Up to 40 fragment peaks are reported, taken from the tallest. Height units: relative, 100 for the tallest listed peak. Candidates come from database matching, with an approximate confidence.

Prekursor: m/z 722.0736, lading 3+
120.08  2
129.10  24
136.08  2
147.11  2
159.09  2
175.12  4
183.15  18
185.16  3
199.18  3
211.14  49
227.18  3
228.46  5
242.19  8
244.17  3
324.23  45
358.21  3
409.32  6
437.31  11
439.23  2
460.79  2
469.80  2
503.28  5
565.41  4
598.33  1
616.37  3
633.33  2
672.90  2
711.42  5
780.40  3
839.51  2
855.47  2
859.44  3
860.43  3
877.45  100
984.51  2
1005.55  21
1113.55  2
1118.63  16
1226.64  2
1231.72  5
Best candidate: QARELIKVLEEANQAINPK (0.90)
Mods: none
Chemical formula: C94H162N28O30
Error: -1.0 ppm
Intensity explained: 14%
Backbone bonds with an ion: 10 of 18
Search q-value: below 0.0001
Protein: Probable ATP-dependent RNA helicase DDX17 (DDX17, Q92841)
Protein positions: 529-547
Protein's organism: Homo sapiens
Neutral mass: 2163.199 Da
Fragment annotation: 129.10 -> y1-H2O, 147.11 -> y1, 244.17 -> y2, 358.21 -> y3, 460.79 -> b8-H2O++, 469.80 -> b8++, 598.33 -> b5, 711.42 -> b6, 839.51 -> b7, 855.47 -> y8, 984.51 -> y9, 1113.55 -> y10, 1226.64 -> y11

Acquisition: Biological source: Homo sapiens. Proteins were proteolysed with trypsin. Acquired on Orbitrap Exploris 480 with HCD.